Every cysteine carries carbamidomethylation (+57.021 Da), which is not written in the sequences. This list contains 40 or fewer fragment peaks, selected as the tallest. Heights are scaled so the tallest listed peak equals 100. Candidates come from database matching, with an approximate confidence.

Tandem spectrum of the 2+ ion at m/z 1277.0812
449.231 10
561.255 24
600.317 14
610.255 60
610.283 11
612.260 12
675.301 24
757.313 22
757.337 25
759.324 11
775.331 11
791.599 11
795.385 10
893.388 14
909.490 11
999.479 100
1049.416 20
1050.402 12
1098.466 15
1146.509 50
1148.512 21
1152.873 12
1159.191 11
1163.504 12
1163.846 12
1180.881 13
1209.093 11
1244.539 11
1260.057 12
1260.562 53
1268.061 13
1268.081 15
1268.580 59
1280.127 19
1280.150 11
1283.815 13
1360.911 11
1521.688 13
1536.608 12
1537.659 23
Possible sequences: unknown
Measured neutral mass: 2552.148 Da

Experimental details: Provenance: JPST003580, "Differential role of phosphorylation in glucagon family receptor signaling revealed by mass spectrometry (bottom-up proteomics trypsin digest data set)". Sampled organism(s): Homo sapiens. Sample conditions: strain: FreeStyle 293-F; material: cells; treatment: vehicle (DMSO); time: 10 min. Proteolytic enzyme: trypsin.